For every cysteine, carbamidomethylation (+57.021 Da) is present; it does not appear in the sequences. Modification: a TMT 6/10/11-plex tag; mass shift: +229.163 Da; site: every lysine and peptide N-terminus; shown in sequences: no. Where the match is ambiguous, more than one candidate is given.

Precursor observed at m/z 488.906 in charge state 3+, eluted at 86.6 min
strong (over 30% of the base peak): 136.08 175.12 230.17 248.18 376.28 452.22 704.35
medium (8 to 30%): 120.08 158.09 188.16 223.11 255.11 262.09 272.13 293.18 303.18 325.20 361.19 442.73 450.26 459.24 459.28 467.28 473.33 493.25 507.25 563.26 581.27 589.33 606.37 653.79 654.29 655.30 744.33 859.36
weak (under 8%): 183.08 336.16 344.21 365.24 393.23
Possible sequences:
  YGRDYEYNR, firm
Mods: only the fixed ones
Theoretical neutral mass: 1463.6996 Da
Intensity explained: 59%
Cleavages seen: 7 of 8
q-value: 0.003
Source protein: Heterogeneous nuclear ribonucleoprotein U-like protein 2 (HNRNPUL2, Q1KMD3)
Location: 702-710
Specificity: one end was not made by the enzyme
Order not fixed by the main ion series: Y7-N8
Matched peaks: {"y_1": 175.12, "y_3": 452.22, "y_4": 581.27, "y_5": 744.33, "y_6": 859.36, "b_1": 393.23, "b_2": 450.26, "b_4^2+": 361.19, "b_5^2+": 442.73, "b_6^2+": 507.25, "y_1-NH3": 158.09, "y_2-NH3": 272.13, "y_4-H2O": 563.26, "b_3-NH3": 589.33, "b_4-NH3": 704.35, "a_1": 365.24, "Imm-Y": 136.08, "whole tag": 230.17}

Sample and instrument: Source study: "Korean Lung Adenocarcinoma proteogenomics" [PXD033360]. Sample organism: Homo sapiens. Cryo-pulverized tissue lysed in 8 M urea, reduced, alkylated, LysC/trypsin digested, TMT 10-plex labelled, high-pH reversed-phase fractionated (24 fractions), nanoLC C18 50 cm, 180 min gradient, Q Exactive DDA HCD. Conditions of this sample: material: lung tissue; clinical group: never-smoker lung adenocarcinoma without EGFR or ALK alteration; extract: tryptic peptides, high-pH reversed-phase fraction, global proteome; fraction: 23. Cleaved with trypsin. Fragment spectra were generated by HCD and measured on Q Exactive.